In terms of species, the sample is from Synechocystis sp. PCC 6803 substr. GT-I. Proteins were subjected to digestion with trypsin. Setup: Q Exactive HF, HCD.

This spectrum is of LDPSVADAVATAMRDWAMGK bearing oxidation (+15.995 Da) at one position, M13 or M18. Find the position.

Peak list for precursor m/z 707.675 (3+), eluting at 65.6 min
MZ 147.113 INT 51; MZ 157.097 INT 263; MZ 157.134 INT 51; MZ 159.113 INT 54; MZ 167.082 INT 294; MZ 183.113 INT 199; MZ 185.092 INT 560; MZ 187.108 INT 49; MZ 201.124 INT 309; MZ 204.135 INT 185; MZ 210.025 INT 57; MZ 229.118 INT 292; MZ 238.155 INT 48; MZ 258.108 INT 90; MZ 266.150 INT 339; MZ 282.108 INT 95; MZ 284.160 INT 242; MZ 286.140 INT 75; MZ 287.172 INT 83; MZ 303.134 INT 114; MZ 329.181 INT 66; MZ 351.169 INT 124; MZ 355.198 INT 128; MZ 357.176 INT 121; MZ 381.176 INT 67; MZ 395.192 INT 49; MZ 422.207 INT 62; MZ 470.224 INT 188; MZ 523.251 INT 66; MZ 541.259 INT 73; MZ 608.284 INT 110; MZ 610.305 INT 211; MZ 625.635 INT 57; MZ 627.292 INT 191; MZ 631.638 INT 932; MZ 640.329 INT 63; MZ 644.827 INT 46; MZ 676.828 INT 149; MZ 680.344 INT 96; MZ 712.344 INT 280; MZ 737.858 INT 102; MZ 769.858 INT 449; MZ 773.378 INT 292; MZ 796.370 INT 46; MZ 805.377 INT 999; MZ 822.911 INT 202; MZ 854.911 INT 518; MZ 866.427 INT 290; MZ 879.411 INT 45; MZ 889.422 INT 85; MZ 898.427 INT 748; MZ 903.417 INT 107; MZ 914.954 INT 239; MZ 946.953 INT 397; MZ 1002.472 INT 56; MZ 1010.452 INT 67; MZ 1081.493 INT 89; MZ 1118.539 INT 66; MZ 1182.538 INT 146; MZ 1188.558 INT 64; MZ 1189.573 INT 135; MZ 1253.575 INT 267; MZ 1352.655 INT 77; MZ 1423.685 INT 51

Site assignment: M18 (LDPSVADAVATAMRDWAM[Oxidation]GK). ion(s): y3 at 351.169, y4 at 422.207 and y5 at 608.284 | fits: M18 | does not fit: M13.

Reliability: firm
Interpreted peaks:
- 147.113: y1
- 157.097: int PS-28
- 167.082: int PS-18
- 185.092: int PS
- 187.108: y2-17
- 201.124: a2
- 204.135: y2
- 229.118: b2
- 258.108: int ADA
- 266.150: int PSV-18
- 284.160: int PSV
- 286.140: int VAD
- 287.172: y3-64
- 351.169: y3
- 355.198: int PSVA
- 357.176: int VADA
- 395.192: b4-18
- 422.207: y4
- 470.224: int PSVAD
- 541.259: int PSVADA
- 608.284: y5
- 627.292: y11^2+
- 631.638: y18^3+
- 644.827: y12-64^2+
- 676.828: y12^2+
- 680.344: y13-64^2+
- 712.344: y13^2+
- 737.858: y14-64^2+
- 769.858: y14^2+
- 773.378: y15-64^2+
- 796.370: y15-18^2+
- 805.377: y15^2+
- 822.911: y16-64^2+
- 854.911: y16^2+
- 866.427: y17-64^2+
- 879.411: y7
- 889.422: y17-18^2+
- 898.427: y17^2+
- 914.954: y18-64^2+
- 946.953: y18^2+
- 1010.452: y8
- 1081.493: y9
- 1118.539: y10-64
- 1182.538: y10
- 1189.573: y11-64
- 1253.575: y11
- 1352.655: y12
- 1423.685: y13